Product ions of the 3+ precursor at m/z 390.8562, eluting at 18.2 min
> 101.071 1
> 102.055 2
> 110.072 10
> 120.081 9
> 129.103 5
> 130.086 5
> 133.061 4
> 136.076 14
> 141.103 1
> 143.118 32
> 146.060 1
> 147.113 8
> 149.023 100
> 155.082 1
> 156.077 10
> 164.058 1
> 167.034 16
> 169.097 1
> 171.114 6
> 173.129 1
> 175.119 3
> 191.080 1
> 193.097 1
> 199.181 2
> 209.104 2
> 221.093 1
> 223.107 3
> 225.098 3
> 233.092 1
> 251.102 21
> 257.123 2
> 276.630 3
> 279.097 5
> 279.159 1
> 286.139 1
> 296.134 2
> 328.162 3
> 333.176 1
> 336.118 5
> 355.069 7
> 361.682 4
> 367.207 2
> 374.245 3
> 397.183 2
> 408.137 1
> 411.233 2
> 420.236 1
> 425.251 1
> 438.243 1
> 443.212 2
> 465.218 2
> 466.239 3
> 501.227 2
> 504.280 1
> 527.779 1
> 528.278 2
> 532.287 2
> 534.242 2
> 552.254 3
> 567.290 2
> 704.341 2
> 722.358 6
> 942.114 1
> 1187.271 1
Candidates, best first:
  AVDYGLSHATH	0.99
PTMs: none; Molecular formula: C51H75N15O17; Calculated mass: 1169.5465 Da; Bonds covered: 9 of 10; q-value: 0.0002; Measured neutral mass: 1169.547 Da
What each peak is: immonium H 110.072 | immonium Y 136.076 | a2 143.118 | y1 156.077 | b2 171.114 | y2 257.123 | y5²⁺ 276.630 | b3 286.139 | int. SHA 296.134 | y3 328.162 | y6²⁺ 333.176 | int. DYG 336.118 | y7²⁺ 361.682 | int. SHAT 397.183 | y8²⁺ 443.212 | y4 465.218 | y5-H2O 534.242 | y5 552.254 | y7-H2O 704.341 | y7 722.358

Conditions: enzyme=trypsin. MS2 spectra: HCD, acquired on Q Exactive HF.